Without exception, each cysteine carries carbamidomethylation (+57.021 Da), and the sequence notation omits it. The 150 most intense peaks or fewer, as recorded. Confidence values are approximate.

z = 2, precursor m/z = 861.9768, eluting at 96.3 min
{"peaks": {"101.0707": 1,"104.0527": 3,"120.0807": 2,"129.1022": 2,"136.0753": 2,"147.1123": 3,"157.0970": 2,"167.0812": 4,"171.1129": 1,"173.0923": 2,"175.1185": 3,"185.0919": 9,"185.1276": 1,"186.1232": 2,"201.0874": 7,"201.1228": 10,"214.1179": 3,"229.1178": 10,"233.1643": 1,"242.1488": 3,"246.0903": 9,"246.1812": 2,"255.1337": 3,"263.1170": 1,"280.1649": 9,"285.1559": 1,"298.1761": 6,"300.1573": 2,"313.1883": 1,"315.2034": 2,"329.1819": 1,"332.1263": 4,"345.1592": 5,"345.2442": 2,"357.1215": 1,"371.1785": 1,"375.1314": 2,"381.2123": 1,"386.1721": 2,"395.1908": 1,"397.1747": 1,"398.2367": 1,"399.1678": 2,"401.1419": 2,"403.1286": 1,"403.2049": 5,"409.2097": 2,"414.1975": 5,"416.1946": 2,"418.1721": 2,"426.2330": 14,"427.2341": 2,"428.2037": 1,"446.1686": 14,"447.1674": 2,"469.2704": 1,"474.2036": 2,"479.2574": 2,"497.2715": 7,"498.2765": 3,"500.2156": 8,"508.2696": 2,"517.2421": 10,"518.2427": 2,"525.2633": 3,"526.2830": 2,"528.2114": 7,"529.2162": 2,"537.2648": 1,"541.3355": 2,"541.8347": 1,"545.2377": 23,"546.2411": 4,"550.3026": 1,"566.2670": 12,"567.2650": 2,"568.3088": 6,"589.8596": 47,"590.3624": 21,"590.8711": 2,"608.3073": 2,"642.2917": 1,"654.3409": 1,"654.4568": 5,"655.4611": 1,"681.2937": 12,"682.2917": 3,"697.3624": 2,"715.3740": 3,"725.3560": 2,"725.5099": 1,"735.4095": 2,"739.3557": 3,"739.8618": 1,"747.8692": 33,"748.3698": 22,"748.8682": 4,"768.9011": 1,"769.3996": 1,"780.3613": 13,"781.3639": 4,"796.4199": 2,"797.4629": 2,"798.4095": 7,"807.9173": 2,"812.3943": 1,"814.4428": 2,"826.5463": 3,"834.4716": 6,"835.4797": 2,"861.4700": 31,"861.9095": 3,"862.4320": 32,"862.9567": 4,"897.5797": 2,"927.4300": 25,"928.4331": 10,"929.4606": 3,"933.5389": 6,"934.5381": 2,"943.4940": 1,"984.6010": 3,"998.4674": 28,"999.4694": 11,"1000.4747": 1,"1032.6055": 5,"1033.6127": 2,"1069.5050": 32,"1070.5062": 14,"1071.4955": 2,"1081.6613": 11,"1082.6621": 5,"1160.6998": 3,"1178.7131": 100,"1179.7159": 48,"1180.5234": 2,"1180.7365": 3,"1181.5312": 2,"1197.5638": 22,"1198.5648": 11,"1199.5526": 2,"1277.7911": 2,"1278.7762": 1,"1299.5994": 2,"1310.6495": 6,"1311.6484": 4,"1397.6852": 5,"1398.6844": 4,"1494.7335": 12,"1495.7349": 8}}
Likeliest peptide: AEMNVPPSATAPLVVVK 99%
Modifications: none
Bond coverage: 13 of 16
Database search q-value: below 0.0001
Measured neutral mass: 1721.939 Da
Matched peaks:
M immonium: 104.0527
y1-H2O: 129.1022
y1: 147.1123
internal PS-CO: 157.0970
internal PS-H2O: 167.0812
a2: 173.0923
internal PS: 185.0919
internal NV-CO: 186.1232
b2: 201.0874
internal NV: 214.1179
internal MN: 246.0903
y2: 246.1812
b3: 332.1263
internal MNV: 345.1592
y3: 345.2442
internal EMN-H2O: 357.1215
internal EMN: 375.1314
internal VPPS: 381.2123
a4: 418.1721
b4: 446.1686
b4 13C: 447.1674
internal EMNV: 474.2036
a5: 517.2421
a5 13C: 518.2427
internal PPSATA: 525.2633
b5-NH3: 528.2114
b5-NH3 13C: 529.2162
y11++: 541.3355
y11++ 13C: 541.8347
b5: 545.2377
b5 13C: 546.2411
y12++: 589.8596
y12++ 13C: 590.3624
b6: 642.2917
y6: 654.4568
y6 13C: 655.4611
b7: 739.3557
y8: 826.5463
y9: 897.5797
y10: 984.6010
b10: 998.4674
b10 13C: 999.4694
b10 13C2: 1000.4747
b11: 1069.5050
b11 13C: 1070.5062
y11: 1081.6613
y11 13C: 1082.6621
y12-H2O: 1160.6998
y12: 1178.7131
y12 13C: 1179.7159
y13: 1277.7911
Likely also present: VEPSLQAAFVDYGGNR [z=2] - y1 175.1185, b2 229.1178, y4 403.2049, b5 526.2830, y5 566.2670, b6 654.3409, y6 681.2937, y7 780.3613, b8 796.4199, y8 927.4300, b9 943.4940, y11 1197.5638, y12 1310.6495, y13 1397.6852, y14 1494.7335

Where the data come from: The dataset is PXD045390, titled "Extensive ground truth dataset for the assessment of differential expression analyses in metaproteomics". Proteins were proteolysed with trypsin. The peptide ions were fragmented by HCD; the mass spectrometer was Orbitrap Exploris 480.